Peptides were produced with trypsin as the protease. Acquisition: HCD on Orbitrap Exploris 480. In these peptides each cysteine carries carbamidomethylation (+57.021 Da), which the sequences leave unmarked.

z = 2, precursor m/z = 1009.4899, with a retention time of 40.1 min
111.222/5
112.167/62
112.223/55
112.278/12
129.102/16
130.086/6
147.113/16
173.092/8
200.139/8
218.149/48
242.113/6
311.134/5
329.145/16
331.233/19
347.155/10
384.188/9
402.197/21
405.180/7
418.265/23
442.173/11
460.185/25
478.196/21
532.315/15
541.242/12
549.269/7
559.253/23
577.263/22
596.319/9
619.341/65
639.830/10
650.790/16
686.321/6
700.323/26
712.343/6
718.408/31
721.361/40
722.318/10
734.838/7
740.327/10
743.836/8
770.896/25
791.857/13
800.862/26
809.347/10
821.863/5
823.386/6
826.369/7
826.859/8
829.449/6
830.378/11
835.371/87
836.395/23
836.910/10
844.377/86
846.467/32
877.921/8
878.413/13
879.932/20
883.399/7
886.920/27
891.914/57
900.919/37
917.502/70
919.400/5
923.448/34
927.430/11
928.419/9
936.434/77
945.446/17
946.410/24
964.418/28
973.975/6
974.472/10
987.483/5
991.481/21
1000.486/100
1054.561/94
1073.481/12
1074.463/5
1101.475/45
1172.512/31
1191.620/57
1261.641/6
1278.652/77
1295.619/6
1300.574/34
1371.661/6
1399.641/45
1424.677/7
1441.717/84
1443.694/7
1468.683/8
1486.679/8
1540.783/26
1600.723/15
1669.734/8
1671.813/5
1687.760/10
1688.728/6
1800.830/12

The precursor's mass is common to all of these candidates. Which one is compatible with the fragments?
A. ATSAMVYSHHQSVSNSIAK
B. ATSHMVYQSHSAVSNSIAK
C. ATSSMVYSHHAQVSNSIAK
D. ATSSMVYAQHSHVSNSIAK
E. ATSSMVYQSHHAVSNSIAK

ATSSMVYSHHAQVSNSIAK, candidate C. Matches among the b and y ions: 24 for A, 24 for B, 42 for C, 35 for D and 35 for E.

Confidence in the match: firm, 99%
Identified fragments:
129.102 y(1)-H2O
130.086 y(1)-NH3
147.113 y(1)
173.092 b(2)
200.139 y(2)-H2O
218.149 y(2)
242.113 b(3)-H2O
329.145 b(4)-H2O
331.233 y(3)
347.155 b(4)
402.197 internal SNSI
405.180 internal SSMV
418.265 y(4)
460.185 b(5)-H2O
478.196 b(5)
549.269 a(6)
559.253 b(6)-H2O
577.263 b(6)
596.319 y(11)++
619.341 y(6)
639.830 y(12)++
650.790 b(12)++
700.323 b(13)++
718.408 y(7)
721.361 y(13)++
722.318 b(7)-H2O
734.838 b(14)-H2O++
740.327 b(7)
743.836 b(14)++
770.896 y(14)++
791.857 b(15)-H2O++
800.862 b(15)++
809.347 b(8)-H2O
835.371 b(16)-H2O++
844.377 b(16)++
846.467 y(8)
879.932 y(16)++
891.914 b(17)-H2O++
900.919 b(17)++
917.502 y(9)
923.448 y(17)++
927.430 b(18)-H2O++
936.434 b(18)++
946.410 b(9)-H2O
964.418 b(9)
973.975 y(18)++
974.472 y(18)++ isotope
1000.486 prec-H2O++
1054.561 y(10)
1073.481 a(10)
1101.475 b(10)
1172.512 b(11)
1191.620 y(11)
1278.652 y(12)
1300.574 b(12)
1399.641 b(13)
1424.677 y(13)-NH3
1441.717 y(13)
1486.679 b(14)
1540.783 y(14)
1600.723 b(15)
1669.734 b(16)-H2O
1671.813 y(15)
1687.760 b(16)
1800.830 b(17)